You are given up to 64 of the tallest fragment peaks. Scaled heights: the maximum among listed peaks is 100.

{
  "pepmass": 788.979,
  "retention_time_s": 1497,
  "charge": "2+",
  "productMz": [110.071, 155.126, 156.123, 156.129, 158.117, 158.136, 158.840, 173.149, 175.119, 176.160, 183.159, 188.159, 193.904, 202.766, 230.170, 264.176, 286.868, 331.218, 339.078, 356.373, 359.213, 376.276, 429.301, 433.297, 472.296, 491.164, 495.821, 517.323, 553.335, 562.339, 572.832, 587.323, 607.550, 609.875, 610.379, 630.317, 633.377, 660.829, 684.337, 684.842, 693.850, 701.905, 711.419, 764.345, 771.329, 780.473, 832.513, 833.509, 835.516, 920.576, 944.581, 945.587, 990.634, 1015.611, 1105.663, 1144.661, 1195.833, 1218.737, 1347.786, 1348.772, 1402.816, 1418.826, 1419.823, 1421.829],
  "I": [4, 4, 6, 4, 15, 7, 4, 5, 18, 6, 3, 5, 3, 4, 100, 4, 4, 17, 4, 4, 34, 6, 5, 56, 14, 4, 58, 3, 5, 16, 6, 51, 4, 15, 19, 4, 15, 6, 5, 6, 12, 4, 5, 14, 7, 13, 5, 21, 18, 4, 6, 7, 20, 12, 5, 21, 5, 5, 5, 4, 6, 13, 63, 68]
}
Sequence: [+229.1629]-EIDK[+229.1629]AEGK[+229.1629] - 0.99
PTMs: a TMT 6/10/11-plex tag on the N-terminus, a TMT 6/10/11-plex tag on K4 and a TMT 6/10/11-plex tag on K8 | Theoretical neutral mass: 1575.9441 Da | Share of listed intensity explained: 55% | Bonds covered: 7 of 7 | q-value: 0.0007 | Species: Mus musculus | Precursor neutral mass: 1575.943 Da | Residues the ladder does not order: none
Peak annotations: 376.276 y1 | 433.297 y2 | 562.339 y3 | 633.377 y4 | 990.634 y5 | 495.821 y5 2+ | 1105.663 y6 | 553.335 y6 2+ | 1218.737 y7 | 609.875 y7 2+ | 359.213 b1 | 472.296 b2 | 587.323 b3 | 944.581 b4 | 1015.611 b5 | 1144.661 b6 | 572.832 b6 2+ | 331.218 a1 | 780.473 prec-NH3 2+ | 429.301 internal K[+229.1629]A | 230.170 intact tag | 610.379 y7 2+ M+1

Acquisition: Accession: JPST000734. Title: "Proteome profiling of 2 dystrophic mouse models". This sample is of Mus musculus origin. Protease: trypsin. Tandem mass spectra were obtained on Q Exactive by means of HCD fragmentation.